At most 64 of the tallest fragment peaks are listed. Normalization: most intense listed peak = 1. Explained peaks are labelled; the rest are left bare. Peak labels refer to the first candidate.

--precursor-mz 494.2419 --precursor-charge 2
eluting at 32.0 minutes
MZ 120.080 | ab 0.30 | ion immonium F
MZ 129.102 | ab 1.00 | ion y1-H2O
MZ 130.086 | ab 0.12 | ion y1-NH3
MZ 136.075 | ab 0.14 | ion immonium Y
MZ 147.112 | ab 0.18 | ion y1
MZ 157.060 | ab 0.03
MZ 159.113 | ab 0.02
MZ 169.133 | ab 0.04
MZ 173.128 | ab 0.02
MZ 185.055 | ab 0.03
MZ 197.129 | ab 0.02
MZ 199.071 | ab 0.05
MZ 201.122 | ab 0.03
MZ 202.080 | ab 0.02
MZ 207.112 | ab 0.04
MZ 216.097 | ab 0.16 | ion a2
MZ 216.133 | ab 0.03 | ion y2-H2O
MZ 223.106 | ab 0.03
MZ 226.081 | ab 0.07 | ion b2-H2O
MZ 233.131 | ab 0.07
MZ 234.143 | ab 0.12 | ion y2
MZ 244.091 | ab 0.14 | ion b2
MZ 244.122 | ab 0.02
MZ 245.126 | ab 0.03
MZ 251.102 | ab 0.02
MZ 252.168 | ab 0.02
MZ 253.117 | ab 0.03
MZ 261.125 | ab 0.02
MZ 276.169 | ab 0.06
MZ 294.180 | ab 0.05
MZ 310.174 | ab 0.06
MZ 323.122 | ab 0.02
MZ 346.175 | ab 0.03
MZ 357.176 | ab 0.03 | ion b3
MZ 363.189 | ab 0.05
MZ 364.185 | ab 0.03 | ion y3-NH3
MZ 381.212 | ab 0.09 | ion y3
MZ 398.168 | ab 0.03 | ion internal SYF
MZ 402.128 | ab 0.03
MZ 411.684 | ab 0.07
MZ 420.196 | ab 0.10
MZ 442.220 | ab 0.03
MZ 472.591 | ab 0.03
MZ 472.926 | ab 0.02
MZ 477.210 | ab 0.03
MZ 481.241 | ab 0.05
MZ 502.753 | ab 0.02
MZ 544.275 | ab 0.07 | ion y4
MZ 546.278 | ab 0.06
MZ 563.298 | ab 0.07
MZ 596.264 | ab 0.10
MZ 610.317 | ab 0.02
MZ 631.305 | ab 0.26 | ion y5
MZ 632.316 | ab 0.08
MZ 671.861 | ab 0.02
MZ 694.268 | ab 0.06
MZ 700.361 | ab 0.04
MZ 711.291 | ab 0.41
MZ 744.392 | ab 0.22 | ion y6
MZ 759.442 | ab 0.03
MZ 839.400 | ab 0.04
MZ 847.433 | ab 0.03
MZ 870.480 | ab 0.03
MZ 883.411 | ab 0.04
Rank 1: NELSYFSK - 99%
Chemical formula: C45H66N10O15 | Calculated monoisotopic mass: 986.4709 Da | Error: -1.7 ppm | Explained intensity: 57% | Protein's organism: Caenorhabditis elegans | Neutral mass: 986.469 Da

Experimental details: Sample organism: Caenorhabditis elegans. Recorded for this sample: material: embryos; treatment: heat stress (26 °C); extract: GFP-Trap immunoprecipitation. The peptides come from proteins digested with trypsin. The spectra come from Orbitrap Exploris 480, and fragmentation was by HCD.